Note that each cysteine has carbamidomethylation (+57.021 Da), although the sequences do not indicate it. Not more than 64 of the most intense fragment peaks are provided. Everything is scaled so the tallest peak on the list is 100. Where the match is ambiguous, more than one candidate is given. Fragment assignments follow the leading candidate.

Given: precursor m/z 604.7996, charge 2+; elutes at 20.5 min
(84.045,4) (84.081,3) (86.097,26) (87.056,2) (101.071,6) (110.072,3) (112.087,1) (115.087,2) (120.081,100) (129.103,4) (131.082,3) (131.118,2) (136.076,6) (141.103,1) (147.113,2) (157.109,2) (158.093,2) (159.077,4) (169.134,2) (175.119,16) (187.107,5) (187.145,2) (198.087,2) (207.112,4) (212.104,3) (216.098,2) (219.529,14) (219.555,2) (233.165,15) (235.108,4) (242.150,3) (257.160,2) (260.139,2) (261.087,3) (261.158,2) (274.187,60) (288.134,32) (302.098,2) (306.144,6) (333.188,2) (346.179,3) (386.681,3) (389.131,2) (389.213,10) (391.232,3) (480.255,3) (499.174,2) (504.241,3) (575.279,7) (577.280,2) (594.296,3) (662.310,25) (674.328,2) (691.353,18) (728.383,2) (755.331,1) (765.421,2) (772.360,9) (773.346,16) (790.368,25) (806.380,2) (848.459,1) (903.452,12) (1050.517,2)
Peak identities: 84.045 imm. Q-NH3 | 86.097 imm. L/I | 101.071 imm. Q | 112.087 imm. R-NH3 | 120.081 imm. F | 131.082 a2 | 157.109 y1-H2O | 158.093 y1-NH3 | 159.077 b2 | 175.119 y1 | 198.087 int QS-H2O | 207.112 int SF-CO | 216.098 int QS | 233.165 int FI-CO | 235.108 int SF | 242.150 int IQ | 257.160 y2-NH3 | 261.158 int FI | 274.187 y2 | 288.134 b3-H2O | 302.098 int ADD | 306.144 b3 | 386.681 y7-H2O^2+ | 389.131 int SADD | 389.213 y3 | 504.241 y4 | 575.279 y5 | 662.310 y6 | 772.360 y7-H2O | 773.346 y7-NH3 | 790.368 y7 | 903.452 y8 | 1050.517 y9
Proposed peptides:
- ASFIQSADDVR (confidence 99%)
Calculated mass: 1207.5833 Da; Error: +1.1 ppm; Matched intensity: 80%; Backbone bonds with an ion: 9 of 10; Organism: Plasmodium falciparum; Precursor neutral mass: 1207.585 Da; Termini: one end was not made by the enzyme

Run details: The sample derives from Plasmodium falciparum 3D7. Immunoprecipitation–mass spectrometry was used to identify interacting partners of Plasmodium falciparum cullin-1. GFP-Trap pull-downs from parasites expressing endogenously GFP-tagged PfCullin-1 were compared with pull-downs from a GFP-expressing control line, in three independent experiments. Saponin-isolated parasites lysed in NP-40 buffer; GFP-Trap immunoprecipitation; SDS elution, short SDS-PAGE stacking, in-gel trypsin digestion; LC-MS/MS on Q Exactive HF with HCD fragmentation. Sample conditions: material: parasite lysate (asexual erythrocytic stages); genotype: PfCullin-1 GFP knock-in; treatment: GFP-Trap immunoprecipitation; time: asynchronous culture; medium: RPMI 1640-albumax with human erythrocytes; extract: GFP-Trap eluate, in-gel tryptic digest. Enzyme: trypsin. Data were collected with HCD fragmentation on Q Exactive HF.